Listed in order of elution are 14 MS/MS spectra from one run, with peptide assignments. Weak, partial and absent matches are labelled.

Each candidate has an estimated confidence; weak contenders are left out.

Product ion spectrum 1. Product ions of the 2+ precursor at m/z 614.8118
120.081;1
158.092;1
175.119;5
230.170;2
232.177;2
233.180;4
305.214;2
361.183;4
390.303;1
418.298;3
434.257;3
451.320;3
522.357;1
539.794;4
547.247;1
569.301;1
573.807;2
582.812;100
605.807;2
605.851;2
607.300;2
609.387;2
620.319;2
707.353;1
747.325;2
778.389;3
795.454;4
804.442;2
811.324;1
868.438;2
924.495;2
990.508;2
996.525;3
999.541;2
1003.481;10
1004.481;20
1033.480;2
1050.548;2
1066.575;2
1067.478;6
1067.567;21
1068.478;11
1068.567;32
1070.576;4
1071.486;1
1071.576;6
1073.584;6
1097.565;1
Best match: (tmtpro)-ISSM(ox)EGER (confidence 0.90)
Peak assignments:
* 158.092 = y1-NH3
* 175.119 = y1
* 305.214 = tag ion
* 361.183 = y3
* 390.303 = a1
* 418.298 = b1
* 582.812 = prec-CH4SO^2
* 605.807 = prec-H2O^2
* 747.325 = y7-CH4SO
* 804.442 = b5-CH4SO
* 811.324 = y7
* 868.438 = b5
* 990.508 = b7-CH4SO

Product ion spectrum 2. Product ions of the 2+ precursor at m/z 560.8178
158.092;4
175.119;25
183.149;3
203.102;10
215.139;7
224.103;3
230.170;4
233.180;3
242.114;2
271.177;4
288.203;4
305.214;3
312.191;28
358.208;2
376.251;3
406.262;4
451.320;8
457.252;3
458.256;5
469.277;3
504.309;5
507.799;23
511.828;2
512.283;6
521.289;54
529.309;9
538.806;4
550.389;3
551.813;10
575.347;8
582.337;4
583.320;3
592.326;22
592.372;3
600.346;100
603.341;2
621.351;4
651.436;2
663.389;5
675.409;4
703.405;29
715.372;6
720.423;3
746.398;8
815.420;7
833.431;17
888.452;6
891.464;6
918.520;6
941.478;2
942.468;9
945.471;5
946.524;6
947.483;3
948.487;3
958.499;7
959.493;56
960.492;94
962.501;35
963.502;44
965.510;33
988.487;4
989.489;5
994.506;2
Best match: (tmtpro)-TDAPGSIR (confidence 0.99)
Peak assignments:
* 158.092 = y1-NH3
* 175.119 = y1
* 224.103 = internal-PGS-H2O
* 242.114 = internal-PGS
* 271.177 = y2-NH3
* 288.203 = y2
* 305.214 = tag ion
* 358.208 = y3-NH3
* 406.262 = b1
* 512.283 = y5-NH3
* 521.289 = b2
* 529.309 = y5
* 551.813 = prec-H2O^2
* 582.337 = y6-H2O
* 583.320 = y6-NH3
* 592.326 = b3
* 600.346 = y6
* 715.372 = y7
* 746.398 = b5
* 815.420 = b6-H2O
* 833.431 = b6
* 918.520 = a7
* 946.524 = b7

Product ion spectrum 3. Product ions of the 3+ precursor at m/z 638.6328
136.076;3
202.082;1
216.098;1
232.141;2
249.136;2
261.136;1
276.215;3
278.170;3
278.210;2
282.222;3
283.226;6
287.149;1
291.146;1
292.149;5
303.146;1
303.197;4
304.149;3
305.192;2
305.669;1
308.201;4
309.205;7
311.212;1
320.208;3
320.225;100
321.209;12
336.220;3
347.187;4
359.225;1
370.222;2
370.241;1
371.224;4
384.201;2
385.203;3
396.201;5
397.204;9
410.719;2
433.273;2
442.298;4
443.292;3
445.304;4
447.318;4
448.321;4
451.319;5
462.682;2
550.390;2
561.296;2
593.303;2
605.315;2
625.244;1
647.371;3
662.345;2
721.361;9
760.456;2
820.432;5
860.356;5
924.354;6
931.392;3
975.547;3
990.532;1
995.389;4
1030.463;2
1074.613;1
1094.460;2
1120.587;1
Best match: (tmtpro)-AGC(cam)QVVAPSDMM(ox)DGR (confidence 0.55); alternatively (tmtpro)-AGC(cam)QVVAPSDM(ox)MDGR (confidence 0.30)
Peak assignments (top candidate):
* 232.141 = y2
* 433.273 = b2
* 462.682 = y8^2
* 593.303 = b3
* 625.244 = y5
* 721.361 = b4
* 820.432 = b5
* 860.356 = y8-CH4SO
* 924.354 = y8
* 931.392 = y9-CH4SO
* 990.532 = b7
* 995.389 = y9
* 1030.463 = y10-CH4SO
* 1094.460 = y10

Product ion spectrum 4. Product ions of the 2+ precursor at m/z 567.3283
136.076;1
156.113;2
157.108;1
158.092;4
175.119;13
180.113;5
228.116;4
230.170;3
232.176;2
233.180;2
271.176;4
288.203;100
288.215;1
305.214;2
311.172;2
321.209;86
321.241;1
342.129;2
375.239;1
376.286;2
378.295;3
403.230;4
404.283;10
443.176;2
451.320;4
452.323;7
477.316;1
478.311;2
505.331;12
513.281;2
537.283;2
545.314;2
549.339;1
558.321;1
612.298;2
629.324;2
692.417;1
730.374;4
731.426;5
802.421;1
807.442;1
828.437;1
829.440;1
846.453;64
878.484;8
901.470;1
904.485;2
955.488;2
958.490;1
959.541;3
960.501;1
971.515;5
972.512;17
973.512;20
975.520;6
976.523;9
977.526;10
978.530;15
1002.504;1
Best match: (tmtpro)-VTPEDLR (confidence 0.90)
Peak assignments:
* 157.108 = y1-H2O
* 158.092 = y1-NH3
* 175.119 = y1
* 271.176 = y2-NH3
* 288.203 = y2
* 305.214 = tag ion
* 342.129 = internal-PED
* 376.286 = a1
* 403.230 = y3
* 404.283 = b1
* 443.176 = internal-TPED
* 505.331 = b2
* 558.321 = prec-H2O^2
* 612.298 = y5-NH3
* 629.324 = y5
* 730.374 = y6
* 731.426 = b4
* 828.437 = b5-H2O
* 846.453 = b5
* 959.541 = b6

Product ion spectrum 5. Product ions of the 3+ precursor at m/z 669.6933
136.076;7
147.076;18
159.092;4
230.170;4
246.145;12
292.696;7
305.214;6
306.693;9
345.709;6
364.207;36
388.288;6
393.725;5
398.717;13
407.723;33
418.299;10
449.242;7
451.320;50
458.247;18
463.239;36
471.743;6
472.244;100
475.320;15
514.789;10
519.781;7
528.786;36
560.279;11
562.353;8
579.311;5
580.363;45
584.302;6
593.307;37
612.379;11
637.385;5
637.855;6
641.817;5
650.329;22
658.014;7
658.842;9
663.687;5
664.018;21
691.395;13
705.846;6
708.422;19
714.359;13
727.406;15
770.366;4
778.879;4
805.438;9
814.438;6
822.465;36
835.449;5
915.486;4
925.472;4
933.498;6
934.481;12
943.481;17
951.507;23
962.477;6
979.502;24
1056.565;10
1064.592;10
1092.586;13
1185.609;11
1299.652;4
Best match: (tmtpro)-IGHDSELENQEK(tmtpro) (confidence 0.99)
Peak assignments:
* 305.214 = tag ion
* 306.693 = b3^2
* 345.709 = y3-H2O^2
* 364.207 = b4^2
* 398.717 = b5-H2O^2
* 407.723 = b5^2
* 418.299 = b1
* 451.320 = y1
* 463.239 = b6-H2O^2
* 472.244 = b6^2
* 475.320 = b2
* 519.781 = b7-H2O^2
* 528.786 = b7^2
* 562.353 = y2-H2O
* 580.363 = y2
* 584.302 = b8-H2O^2
* 593.307 = b8^2
* 612.379 = b3
* 641.817 = b9-NH3^2
* 650.329 = b9^2
* 663.687 = prec-H2O^3
* 664.018 = prec-NH3^3
* 691.395 = y3-NH3
* 705.846 = b10-NH3^2
* 708.422 = y3
* 714.359 = b10^2
* 727.406 = b4
* 770.366 = b11-NH3^2
* 778.879 = b11^2
* 805.438 = y4-NH3
* 814.438 = b5
* 822.465 = y4
* 915.486 = a6
* 925.472 = b6-H2O
* 933.498 = y5-H2O
* 934.481 = y5-NH3
* 943.481 = b6
* 951.507 = y5
* 1056.565 = b7
* 1064.592 = y6
* 1185.609 = b8
* 1299.652 = b9

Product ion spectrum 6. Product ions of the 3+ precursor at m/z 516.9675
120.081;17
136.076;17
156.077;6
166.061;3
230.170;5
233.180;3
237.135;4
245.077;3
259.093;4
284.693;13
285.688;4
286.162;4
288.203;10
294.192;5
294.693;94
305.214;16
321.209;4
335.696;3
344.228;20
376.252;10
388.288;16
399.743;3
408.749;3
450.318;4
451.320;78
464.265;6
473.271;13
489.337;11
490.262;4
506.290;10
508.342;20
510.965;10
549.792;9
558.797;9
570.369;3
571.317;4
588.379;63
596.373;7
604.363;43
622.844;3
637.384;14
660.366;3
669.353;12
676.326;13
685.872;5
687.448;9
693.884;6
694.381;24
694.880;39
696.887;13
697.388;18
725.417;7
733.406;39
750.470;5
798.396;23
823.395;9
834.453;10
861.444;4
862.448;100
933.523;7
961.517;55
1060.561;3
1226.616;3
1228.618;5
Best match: (tmtpro)-ALDEEVHK(tmtpro) (confidence 0.99)
Peak assignments:
* 237.135 = internal-VH
* 245.077 = internal-DE
* 259.093 = internal-EE
* 294.693 = y2^2
* 305.214 = tag ion
* 344.228 = y3^2
* 376.252 = b1
* 399.743 = y4-H2O^2
* 408.749 = y4^2
* 451.320 = y1
* 464.265 = y5-H2O^2
* 473.271 = y5^2
* 489.337 = b2
* 510.965 = prec-H2O^3
* 549.792 = b7^2
* 570.369 = y2-H2O
* 588.379 = y2
* 604.363 = b3
* 687.448 = y3
* 733.406 = b4
* 834.453 = a5
* 862.448 = b5
* 933.523 = a6
* 961.517 = b6
* 1060.561 = y6

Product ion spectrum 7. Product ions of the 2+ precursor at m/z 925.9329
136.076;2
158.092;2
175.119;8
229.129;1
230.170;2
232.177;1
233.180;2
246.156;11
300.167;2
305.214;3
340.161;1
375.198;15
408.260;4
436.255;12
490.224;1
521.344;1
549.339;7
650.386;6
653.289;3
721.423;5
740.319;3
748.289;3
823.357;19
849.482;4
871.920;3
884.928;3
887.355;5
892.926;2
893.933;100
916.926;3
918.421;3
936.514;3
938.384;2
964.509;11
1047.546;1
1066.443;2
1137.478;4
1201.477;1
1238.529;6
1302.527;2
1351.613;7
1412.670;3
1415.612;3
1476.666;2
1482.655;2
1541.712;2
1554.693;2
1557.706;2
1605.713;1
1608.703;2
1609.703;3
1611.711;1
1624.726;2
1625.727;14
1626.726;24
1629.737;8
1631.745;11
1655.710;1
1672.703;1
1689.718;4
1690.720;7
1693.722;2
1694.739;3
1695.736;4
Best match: (tmtpro)-MLTAQDM(ox)SYDEAR (confidence 0.99)
Peak assignments:
* 136.076 = immonium Y
* 158.092 = y1-NH3
* 175.119 = y1
* 229.129 = y2-NH3
* 246.156 = y2
* 305.214 = tag ion
* 375.198 = y3
* 408.260 = a1
* 436.255 = b1
* 490.224 = y4
* 521.344 = a2
* 549.339 = b2
* 650.386 = b3
* 653.289 = y5
* 721.423 = b4
* 740.319 = y6
* 823.357 = y7-CH4SO
* 849.482 = b5
* 887.355 = y7
* 893.933 = prec-CH4SO^2
* 916.926 = prec-H2O^2
* 936.514 = a6
* 938.384 = y8-CH4SO
* 964.509 = b6
* 1047.546 = b7-CH4SO
* 1066.443 = y9-CH4SO
* 1137.478 = y10-CH4SO
* 1201.477 = y10
* 1238.529 = y11-CH4SO
* 1302.527 = y11
* 1351.613 = y12-CH4SO
* 1412.670 = b10-CH4SO
* 1415.612 = y12
* 1476.666 = b10
* 1541.712 = b11-CH4SO
* 1605.713 = b11

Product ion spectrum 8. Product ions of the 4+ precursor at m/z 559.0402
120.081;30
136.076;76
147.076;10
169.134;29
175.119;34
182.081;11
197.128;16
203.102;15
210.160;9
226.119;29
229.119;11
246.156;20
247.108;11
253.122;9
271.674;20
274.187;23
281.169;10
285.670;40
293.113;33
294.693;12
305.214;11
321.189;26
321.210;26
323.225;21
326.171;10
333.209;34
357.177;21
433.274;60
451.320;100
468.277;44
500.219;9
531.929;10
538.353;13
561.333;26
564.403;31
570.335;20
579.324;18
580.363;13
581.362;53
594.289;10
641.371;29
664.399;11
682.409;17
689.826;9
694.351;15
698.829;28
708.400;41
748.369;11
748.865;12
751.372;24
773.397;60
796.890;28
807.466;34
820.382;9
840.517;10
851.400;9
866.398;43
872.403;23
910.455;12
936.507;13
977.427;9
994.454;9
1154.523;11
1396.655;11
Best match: (tmtpro)-QHAPVEIDEHPC(cam)IEVR (confidence 0.99)
Peak assignments:
* 175.119 = y1
* 274.187 = y2
* 285.670 = b2^2
* 305.214 = tag ion
* 321.189 = b3^2
* 326.171 = internal-PVE
* 433.274 = b1
* 500.219 = internal-PC(cam)IE
* 570.335 = b2
* 641.371 = b3
* 689.826 = y11-H2O^2
* 698.829 = y11^2
* 748.369 = y12^2
* 748.865 = y12^2 iso1
* 773.397 = y6
* 796.890 = y13^2
* 910.455 = y7
* 1154.523 = y9
* 1396.655 = y11

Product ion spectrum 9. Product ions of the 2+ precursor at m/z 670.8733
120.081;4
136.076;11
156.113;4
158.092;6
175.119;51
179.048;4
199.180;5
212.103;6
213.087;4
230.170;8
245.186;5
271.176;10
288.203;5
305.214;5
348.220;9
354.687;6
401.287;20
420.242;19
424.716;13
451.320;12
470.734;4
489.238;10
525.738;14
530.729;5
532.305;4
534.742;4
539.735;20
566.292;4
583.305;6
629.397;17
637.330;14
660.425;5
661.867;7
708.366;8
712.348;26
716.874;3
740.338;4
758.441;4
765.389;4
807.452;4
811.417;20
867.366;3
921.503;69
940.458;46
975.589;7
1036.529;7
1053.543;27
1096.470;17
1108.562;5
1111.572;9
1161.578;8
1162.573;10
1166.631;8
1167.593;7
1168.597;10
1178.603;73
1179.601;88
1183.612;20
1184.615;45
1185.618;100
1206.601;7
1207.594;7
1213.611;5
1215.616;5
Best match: (tmtpro)-DYEVELLR (confidence 0.99)
Peak assignments:
* 136.076 = immonium Y
* 158.092 = y1-NH3
* 175.119 = y1
* 271.176 = y2-NH3
* 288.203 = y2
* 305.214 = tag ion
* 401.287 = y3
* 420.242 = b1
* 583.305 = b2
* 629.397 = y5
* 661.867 = prec-H2O^2
* 712.348 = b3
* 758.441 = y6
* 811.417 = b4
* 921.503 = y7
* 940.458 = b5
* 1053.543 = b6
* 1166.631 = b7

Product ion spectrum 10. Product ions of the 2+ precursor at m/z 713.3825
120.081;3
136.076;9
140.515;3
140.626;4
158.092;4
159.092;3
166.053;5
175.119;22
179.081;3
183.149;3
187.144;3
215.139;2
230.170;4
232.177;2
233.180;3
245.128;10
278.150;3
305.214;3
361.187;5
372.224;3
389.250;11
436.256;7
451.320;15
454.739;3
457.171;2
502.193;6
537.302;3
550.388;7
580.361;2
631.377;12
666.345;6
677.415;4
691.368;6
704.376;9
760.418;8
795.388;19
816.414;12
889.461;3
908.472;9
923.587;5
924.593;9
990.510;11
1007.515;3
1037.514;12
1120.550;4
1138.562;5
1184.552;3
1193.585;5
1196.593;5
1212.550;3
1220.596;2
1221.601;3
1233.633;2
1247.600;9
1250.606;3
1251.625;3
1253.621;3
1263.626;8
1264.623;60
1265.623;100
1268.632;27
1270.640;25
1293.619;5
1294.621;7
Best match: (tmtpro)-MTEELETLR (confidence 0.99)
Peak assignments:
* 158.092 = y1-NH3
* 175.119 = y1
* 305.214 = tag ion
* 372.224 = y3-NH3
* 389.250 = y3
* 436.256 = b1
* 537.302 = b2
* 631.377 = y5
* 666.345 = b3
* 704.376 = prec-H2O^2
* 760.418 = y6
* 795.388 = b4
* 889.461 = y7
* 908.472 = b5
* 990.510 = y8
* 1037.514 = b6
* 1120.550 = b7-H2O
* 1138.562 = b7
* 1233.633 = b8-H2O

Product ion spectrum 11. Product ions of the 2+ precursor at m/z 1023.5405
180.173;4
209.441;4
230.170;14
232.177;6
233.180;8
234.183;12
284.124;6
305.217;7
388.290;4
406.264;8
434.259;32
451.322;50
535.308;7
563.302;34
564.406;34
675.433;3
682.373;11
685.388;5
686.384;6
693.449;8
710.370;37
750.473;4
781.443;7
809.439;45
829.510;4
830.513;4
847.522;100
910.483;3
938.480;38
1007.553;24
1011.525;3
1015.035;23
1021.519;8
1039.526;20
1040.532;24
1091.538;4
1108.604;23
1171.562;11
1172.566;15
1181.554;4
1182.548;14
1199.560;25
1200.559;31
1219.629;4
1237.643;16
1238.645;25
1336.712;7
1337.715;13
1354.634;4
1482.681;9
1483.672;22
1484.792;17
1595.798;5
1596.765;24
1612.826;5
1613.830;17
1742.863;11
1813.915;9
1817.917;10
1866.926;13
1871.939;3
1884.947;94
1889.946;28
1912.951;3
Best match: (tmtpro)-EEFVETC(cam)PGELK(tmtpro) (confidence 0.99)
Peak assignments:
* 284.124 = internal-PGE
* 305.217 = tag ion
* 406.264 = a1
* 434.259 = b1
* 451.322 = y1
* 535.308 = a2
* 563.302 = b2
* 564.406 = y2
* 675.433 = y3-H2O
* 682.373 = a3
* 693.449 = y3
* 710.370 = b3
* 750.473 = y4
* 781.443 = a4
* 809.439 = b4
* 829.510 = y5-H2O
* 830.513 = y5-H2O iso1
* 847.522 = y5
* 910.483 = a5
* 938.480 = b5
* 1007.553 = y6
* 1015.035 = prec-NH3^2
* 1021.519 = b6-H2O
* 1039.526 = b6
* 1040.532 = b6 iso1
* 1108.604 = y7
* 1171.562 = a7
* 1172.566 = a7 iso1
* 1181.554 = b7-H2O
* 1199.560 = b7
* 1200.559 = b7 iso1
* 1219.629 = y8-H2O
* 1237.643 = y8
* 1336.712 = y9
* 1482.681 = b10
* 1595.798 = y11-NH3
* 1612.826 = y11

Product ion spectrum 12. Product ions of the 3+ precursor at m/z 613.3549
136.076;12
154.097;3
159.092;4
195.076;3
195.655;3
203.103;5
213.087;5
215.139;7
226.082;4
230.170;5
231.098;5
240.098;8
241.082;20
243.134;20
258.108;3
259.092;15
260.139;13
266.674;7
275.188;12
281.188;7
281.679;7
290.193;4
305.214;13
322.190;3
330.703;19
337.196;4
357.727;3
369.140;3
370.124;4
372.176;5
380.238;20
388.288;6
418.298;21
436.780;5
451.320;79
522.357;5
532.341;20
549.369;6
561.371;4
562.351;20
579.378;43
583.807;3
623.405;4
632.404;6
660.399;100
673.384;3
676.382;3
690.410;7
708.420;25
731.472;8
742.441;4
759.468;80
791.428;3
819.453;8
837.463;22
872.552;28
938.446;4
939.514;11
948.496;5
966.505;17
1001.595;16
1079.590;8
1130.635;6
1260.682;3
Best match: (tmtpro)-LNQVLEEEQK(tmtpro) (confidence 0.99)
Peak assignments:
* 215.139 = internal-LE-CO
* 231.098 = internal-EE-CO
* 240.098 = internal-EQ-H2O
* 241.082 = internal-EE-H2O
* 243.134 = internal-LE
* 258.108 = internal-EQ
* 259.092 = internal-EE
* 281.679 = y2-NH3^2
* 290.193 = y2^2
* 305.214 = tag ion
* 372.176 = internal-LEE
* 418.298 = b1
* 451.320 = y1
* 532.341 = b2
* 561.371 = y2-H2O
* 562.351 = y2-NH3
* 579.378 = y2
* 632.404 = a3
* 660.399 = b3
* 690.410 = y3-H2O
* 708.420 = y3
* 731.472 = a4
* 742.441 = b4-NH3
* 759.468 = b4
* 819.453 = y4-H2O
* 837.463 = y4
* 872.552 = b5
* 948.496 = y5-H2O
* 966.505 = y5
* 1001.595 = b6
* 1079.590 = y6
* 1130.635 = b7

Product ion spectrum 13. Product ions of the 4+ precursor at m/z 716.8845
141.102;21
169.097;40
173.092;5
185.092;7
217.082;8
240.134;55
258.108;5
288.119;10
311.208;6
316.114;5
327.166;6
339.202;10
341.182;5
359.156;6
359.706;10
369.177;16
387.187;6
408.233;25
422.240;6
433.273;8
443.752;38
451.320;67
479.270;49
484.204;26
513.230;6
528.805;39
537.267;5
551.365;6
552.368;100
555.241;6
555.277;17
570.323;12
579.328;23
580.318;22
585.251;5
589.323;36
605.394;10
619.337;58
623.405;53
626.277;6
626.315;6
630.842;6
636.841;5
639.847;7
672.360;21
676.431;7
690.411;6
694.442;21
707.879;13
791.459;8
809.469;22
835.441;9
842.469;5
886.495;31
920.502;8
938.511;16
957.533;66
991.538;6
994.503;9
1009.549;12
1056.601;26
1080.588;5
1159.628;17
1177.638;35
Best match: (tmtpro)-QADVPAAVTDAAATTPAAEDAATK(tmtpro) (confidence 0.99)
Peak assignments:
* 141.102 = internal-PA-CO
* 169.097 = internal-PA
* 173.092 = internal-AT
* 217.082 = internal-TD
* 240.134 = internal-PAA
* 258.108 = internal-DAA
* 288.119 = internal-TDA
* 316.114 = internal-AED
* 339.202 = internal-VPAA
* 341.182 = internal-TPAA
* 359.156 = internal-TDAA
* 369.177 = internal-PAAE
* 387.187 = internal-AVTD
* 433.273 = b1
* 451.320 = y1
* 484.204 = internal-PAAED
* 552.368 = y2
* 555.241 = internal-PAAEDA
* 555.277 = internal-PAAVTD
* 580.318 = y9-H2O^2
* 589.323 = y9^2
* 605.394 = y3-H2O
* 619.337 = b3
* 623.405 = y3
* 630.842 = y10-H2O^2
* 639.847 = y10^2
* 676.431 = y4-H2O
* 694.442 = y4
* 791.459 = y5-H2O
* 809.469 = y5
* 886.495 = b6
* 920.502 = y6-H2O
* 938.511 = y6
* 957.533 = b7
* 991.538 = y7-H2O
* 1009.549 = y7
* 1056.601 = b8
* 1080.588 = y8
* 1159.628 = y9-H2O
* 1177.638 = y9

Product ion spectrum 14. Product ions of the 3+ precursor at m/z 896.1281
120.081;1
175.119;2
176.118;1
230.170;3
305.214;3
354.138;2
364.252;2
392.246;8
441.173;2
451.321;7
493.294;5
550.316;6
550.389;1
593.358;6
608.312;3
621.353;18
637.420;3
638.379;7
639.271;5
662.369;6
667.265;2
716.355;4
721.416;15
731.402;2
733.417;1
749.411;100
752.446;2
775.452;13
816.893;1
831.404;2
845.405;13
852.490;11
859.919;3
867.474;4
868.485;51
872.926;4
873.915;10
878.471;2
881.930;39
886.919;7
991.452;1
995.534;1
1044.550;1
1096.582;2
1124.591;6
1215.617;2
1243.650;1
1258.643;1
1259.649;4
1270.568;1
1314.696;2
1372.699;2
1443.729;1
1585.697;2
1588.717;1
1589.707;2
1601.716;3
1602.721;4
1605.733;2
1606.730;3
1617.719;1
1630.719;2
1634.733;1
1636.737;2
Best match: (tmtpro)-VEELPGDNGVEFTQDDSVK(tmtpro) (confidence 0.90)
Peak assignments:
* 120.081 = immonium F
* 305.214 = tag ion
* 451.321 = y1
* 550.389 = y2
* 637.420 = y3
* 662.369 = b3
* 752.446 = y4
* 775.452 = b4
* 867.474 = y5
* 995.534 = y6
* 1044.550 = b7
* 1096.582 = y7
* 1215.617 = b9
* 1243.650 = y8
* 1314.696 = b10
* 1372.699 = y9
* 1443.729 = b11

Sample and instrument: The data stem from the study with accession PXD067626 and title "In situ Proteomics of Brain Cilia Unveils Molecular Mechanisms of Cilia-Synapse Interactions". The material is from Mus musculus. Proximity biotinylation with an Arl13b-TurboID knock-in mouse was used to map the proteome of primary cilia in brain and compare it with kidney cilia. Streptavidin-enriched biotinylated proteins from TurboID and control tissues were quantified by multiplexed TMTpro proteomics after high-pH fractionation. Sample conditions: extract: streptavidin-enriched biotinylated proteins; fraction: fraction 3. Enzyme: trypsin. Fragment ions were generated by HCD.